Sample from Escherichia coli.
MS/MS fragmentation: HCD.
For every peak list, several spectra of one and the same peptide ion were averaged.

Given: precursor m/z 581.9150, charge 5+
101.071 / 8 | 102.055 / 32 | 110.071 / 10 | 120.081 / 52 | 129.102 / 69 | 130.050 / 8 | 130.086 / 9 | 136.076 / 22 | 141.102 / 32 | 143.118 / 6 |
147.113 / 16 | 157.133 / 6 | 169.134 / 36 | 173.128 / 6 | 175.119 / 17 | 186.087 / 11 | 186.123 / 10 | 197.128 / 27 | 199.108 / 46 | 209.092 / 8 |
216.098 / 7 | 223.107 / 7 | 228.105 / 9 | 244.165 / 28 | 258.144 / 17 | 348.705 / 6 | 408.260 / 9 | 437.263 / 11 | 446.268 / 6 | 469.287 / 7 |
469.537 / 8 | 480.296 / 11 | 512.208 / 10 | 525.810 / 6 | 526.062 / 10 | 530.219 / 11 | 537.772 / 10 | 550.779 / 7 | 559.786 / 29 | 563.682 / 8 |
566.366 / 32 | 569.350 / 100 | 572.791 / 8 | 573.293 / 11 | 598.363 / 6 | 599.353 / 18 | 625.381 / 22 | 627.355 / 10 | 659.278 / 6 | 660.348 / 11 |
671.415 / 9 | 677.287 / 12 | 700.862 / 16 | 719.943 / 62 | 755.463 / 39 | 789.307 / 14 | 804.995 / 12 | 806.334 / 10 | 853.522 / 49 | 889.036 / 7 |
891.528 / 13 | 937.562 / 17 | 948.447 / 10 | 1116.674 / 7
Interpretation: ANNTEFEPEPAPVAPPKPKPVEPPKPK (99%)
Chemical formula: C134H209N33O39 | Organism: Escherichia coli | Order taken from the database: A1-N2, N3-E5, P8-E9, P16-K17, P18-K19, P20-E22, P23-K25
Explained peaks:
- 102.055: imm. E
- 120.081: imm. F
- 129.102: y(1)-H2O
- 130.086: y(1)-NH3
- 147.113: y(1)
- 169.134: int. PV-CO
- 186.087: b(2)
- 197.128: int. PV
- 216.098: int. NT
- 244.165: y(2)
- 437.263: y(8)-H2O^2+
- 446.268: y(8)^2+
- 480.296: y(13)^3+
- 512.208: b(5)-H2O
- 530.219: b(5)
- 566.366: y(5)
- 569.350: y(16)^3+
- 625.381: y(18)^3+
- 659.278: b(6)-H2O
- 671.415: y(12)^2+
- 677.287: b(6)
- 719.943: y(13)^2+
- 755.463: y(14)^2+
- 789.307: b(7)-NH3
- 804.995: y(15)^2+
- 806.334: b(7)
- 853.522: y(16)^2+
- 889.036: y(17)^2+
- 891.528: y(8)
- 937.562: y(18)^2+
- 1116.674: y(10)